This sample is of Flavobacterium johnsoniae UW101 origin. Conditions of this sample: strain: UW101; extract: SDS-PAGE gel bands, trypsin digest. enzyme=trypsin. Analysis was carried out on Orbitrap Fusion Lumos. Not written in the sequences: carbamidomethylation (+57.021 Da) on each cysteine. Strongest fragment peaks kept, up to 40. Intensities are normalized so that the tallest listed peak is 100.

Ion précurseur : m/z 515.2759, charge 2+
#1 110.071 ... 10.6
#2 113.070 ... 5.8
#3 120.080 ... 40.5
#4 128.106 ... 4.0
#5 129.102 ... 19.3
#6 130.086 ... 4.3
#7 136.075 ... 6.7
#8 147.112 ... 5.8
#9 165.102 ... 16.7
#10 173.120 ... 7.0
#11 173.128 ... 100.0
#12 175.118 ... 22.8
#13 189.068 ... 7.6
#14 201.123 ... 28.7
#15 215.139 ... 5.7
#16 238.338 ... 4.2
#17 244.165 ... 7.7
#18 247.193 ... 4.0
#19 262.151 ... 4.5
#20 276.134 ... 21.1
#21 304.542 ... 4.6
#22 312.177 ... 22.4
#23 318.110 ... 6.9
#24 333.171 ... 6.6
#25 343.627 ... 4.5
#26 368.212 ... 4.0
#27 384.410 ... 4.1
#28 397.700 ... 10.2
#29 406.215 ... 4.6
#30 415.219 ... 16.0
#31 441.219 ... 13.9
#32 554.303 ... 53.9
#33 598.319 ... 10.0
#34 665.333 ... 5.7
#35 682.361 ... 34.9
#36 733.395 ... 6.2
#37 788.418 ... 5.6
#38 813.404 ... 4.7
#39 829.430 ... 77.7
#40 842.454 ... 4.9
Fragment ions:
110.071 → imm(H)
120.080 → imm(F)
173.128 → a2
175.118 → y1
201.123 → b2
276.134 → int FQ
312.177 → y2
333.171 → y5-NH3^2+
406.215 → y6-H2O^2+
415.219 → y6^2+
441.219 → y3
554.303 → y4
665.333 → y5-NH3
682.361 → y5
829.430 → y6
Potential peptides:
  SIFQLEHR (99%)
PTMs: none
Precursor error: -3.0 ppm
Share of listed intensity explained: 73%
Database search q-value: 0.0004
Source protein: histidine kinase (Fjoh_3202, A5FEZ5)
Position in protein: 470-477
Precursor neutral mass: 1028.537 Da